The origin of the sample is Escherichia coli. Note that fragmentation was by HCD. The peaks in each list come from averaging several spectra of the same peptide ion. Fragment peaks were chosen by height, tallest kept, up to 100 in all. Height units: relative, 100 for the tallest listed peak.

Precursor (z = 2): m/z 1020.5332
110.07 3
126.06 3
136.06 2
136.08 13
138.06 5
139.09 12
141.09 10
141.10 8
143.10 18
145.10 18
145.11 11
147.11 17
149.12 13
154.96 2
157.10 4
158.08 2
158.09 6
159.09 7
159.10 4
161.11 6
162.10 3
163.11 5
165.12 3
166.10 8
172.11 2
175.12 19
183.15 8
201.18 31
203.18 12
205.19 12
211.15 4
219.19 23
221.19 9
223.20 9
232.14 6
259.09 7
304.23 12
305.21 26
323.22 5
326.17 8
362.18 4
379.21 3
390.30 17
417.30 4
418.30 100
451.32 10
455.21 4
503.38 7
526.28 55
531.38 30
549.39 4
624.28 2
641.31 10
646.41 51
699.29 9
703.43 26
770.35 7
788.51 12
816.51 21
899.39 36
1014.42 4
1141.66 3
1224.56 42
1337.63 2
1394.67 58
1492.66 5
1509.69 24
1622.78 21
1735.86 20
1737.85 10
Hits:
1. [+304.2054]-LLN[+0.9840]GIPIDEEDFFGR 99%
Modifications: an iTRAQ 8-plex tag on the N-terminus and deamidation on N3; Theoretical neutral mass: 2039.0518 Da; Intensity explained: 65%; Protein: USG-1 protein (usg, P08390); Order taken from the database: P6-I7
Peak annotations: y1-NH3 158.09; y1 175.12; int. IP-CO 183.15; int. IP 211.15; y2 232.14; int. EE 259.09; intact tag 305.21; int. PID 326.17; y3-NH3 362.18; y3 379.21; a1 390.30; b1 418.30; int. PIDE 455.21; a2 503.38; y4 526.28; b2 531.38; y5-NH3 624.28; y5 641.31; b3 646.41; int. PIDEED 699.29; b4 703.43; y6 770.35; a5 788.51; b5 816.51; y7 899.39; y8 1014.42; y10 1224.56; y11 1337.63; y12 1394.67; y13-NH3 1492.66; y13 1509.69; y14 1622.78